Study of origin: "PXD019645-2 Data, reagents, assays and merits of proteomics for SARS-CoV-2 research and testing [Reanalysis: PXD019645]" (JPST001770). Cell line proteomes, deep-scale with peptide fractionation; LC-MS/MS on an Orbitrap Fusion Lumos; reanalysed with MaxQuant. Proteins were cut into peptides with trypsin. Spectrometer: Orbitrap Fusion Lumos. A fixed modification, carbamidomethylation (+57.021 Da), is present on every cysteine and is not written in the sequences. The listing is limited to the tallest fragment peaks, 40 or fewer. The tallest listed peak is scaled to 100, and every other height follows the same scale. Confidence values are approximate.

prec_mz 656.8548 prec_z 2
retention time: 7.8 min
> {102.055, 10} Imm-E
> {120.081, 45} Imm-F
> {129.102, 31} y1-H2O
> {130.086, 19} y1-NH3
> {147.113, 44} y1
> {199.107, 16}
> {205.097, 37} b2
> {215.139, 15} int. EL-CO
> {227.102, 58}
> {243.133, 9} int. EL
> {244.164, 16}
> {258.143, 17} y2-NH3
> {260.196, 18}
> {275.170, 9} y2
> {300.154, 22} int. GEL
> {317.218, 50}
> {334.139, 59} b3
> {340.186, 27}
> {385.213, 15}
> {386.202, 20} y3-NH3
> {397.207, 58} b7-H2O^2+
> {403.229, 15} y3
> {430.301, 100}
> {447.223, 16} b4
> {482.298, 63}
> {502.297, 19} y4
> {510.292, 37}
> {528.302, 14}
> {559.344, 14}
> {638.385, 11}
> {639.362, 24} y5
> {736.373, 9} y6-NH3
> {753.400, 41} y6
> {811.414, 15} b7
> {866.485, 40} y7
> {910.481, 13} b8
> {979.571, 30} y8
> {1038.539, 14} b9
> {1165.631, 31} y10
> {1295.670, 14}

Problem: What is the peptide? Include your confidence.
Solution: FGELLNHVQQK
Chance of being right: 99%

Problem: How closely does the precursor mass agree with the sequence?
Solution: By calculation the m/z is 656.8540, which means an error of +1.2 ppm.

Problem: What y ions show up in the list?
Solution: y1, y2, y3, y4, y5, y6, y7, y8 and y10.